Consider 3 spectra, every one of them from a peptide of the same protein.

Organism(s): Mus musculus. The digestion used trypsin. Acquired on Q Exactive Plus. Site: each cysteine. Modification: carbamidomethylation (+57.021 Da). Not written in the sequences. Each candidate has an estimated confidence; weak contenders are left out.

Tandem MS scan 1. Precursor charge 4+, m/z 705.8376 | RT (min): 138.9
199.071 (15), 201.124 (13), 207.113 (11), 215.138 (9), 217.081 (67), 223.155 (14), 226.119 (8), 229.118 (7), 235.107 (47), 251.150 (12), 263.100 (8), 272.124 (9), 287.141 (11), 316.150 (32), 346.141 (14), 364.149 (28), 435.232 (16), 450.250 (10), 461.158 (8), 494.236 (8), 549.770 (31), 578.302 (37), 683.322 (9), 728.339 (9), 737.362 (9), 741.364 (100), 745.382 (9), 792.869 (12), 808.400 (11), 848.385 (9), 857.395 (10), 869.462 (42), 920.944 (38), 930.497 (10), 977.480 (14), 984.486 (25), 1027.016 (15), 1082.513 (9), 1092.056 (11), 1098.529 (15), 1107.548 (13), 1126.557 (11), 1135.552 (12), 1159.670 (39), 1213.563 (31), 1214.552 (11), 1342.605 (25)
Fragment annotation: y5 at 741.36, internal TD at 217.08, internal FS at 235.11, y6 at 869.46, y14 2+ at 920.94, y4 at 578.30, internal SEV at 316.15, y8 2+ at 549.77, y9 at 1213.56, internal TDF at 364.15, y10 at 1342.61, y7 at 984.49, y6 2+ at 435.23, y16 2+ at 1027.02, internal TD-H2O at 199.07, y8 at 1098.53, y15 2+ at 977.48, internal TDF-H2O at 346.14, internal EV-CO at 201.12, y12 2+ at 792.87, internal FS-CO at 207.11, y18-NH3 2+ at 1126.56, y3 at 450.25, y13-NH3 2+ at 848.39, b3-H2O at 272.12, b12 2+ at 683.32, y11 2+ at 728.34, internal DF at 263.10, internal EV at 229.12
Candidate peptides:
1. TSTDFSEVIKQELEDNDKYQQFR (confidence 0.99)

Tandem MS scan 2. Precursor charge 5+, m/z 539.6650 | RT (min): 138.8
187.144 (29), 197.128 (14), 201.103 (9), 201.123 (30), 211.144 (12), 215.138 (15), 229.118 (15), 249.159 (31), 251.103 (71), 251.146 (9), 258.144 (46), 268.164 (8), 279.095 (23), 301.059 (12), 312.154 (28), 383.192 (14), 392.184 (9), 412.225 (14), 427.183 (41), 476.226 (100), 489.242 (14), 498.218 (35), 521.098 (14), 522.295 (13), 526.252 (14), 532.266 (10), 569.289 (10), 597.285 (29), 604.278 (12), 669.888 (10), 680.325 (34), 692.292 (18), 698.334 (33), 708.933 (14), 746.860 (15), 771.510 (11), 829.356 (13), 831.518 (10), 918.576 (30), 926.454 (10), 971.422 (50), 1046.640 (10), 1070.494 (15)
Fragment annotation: y8 at 971.42, internal PVDD at 427.18, b5 at 498.22, b7-H2O at 680.33, b7 at 698.33, b6 at 597.29, internal PVD at 312.15, y5 at 692.29, y13 2+ at 746.86, y9 at 1070.49, b4 at 383.19, internal PVDDV at 526.25, y6 at 829.36, y10 2+ at 604.28, y4 at 532.27, a6 at 569.29, b9 at 926.45, b3 at 268.16
Candidate peptides:
1. APVDDVTLDYLTALHVAAHCGHYR (confidence 0.90)

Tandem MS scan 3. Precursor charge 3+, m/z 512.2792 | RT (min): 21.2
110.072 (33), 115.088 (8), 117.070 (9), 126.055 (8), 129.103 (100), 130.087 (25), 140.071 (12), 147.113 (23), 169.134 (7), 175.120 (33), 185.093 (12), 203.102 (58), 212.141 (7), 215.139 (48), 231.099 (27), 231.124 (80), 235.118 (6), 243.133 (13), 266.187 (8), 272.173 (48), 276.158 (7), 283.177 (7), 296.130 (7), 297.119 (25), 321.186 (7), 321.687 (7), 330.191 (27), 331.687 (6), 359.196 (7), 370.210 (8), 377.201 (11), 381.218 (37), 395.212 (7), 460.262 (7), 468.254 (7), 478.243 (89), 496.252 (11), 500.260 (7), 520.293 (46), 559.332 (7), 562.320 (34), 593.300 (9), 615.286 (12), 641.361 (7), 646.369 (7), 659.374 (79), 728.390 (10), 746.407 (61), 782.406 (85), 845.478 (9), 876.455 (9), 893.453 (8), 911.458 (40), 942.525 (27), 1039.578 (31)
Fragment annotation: y1-H2O at 129.10, b4-H2O at 478.24, y6 at 659.37, y7 at 746.41, a2 at 203.10, y10 2+ at 520.29, y5 at 562.32, imm. H at 110.07, y10 at 1039.58, y9 at 942.53, b2 at 231.10, y6 2+ at 330.19, y1-NH3 at 130.09, y1 at 147.11, internal SP at 185.09, b4 at 496.25, y3 at 377.20, y7-H2O at 728.39, b8 at 876.46, y8 at 845.48, b5 at 593.30, internal SPGK at 370.21, internal PGK at 283.18, y6-H2O at 641.36, y6-H2O 2+ at 321.19, y2 at 276.16, b3 at 359.20, a4 at 468.25, b7 2+ at 395.21, internal HP at 235.12
Candidate peptides:
1. TEKHPPVSPGKTEK (confidence 0.99)

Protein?
Ankyrin-2 (Ank2, Q8C8R3).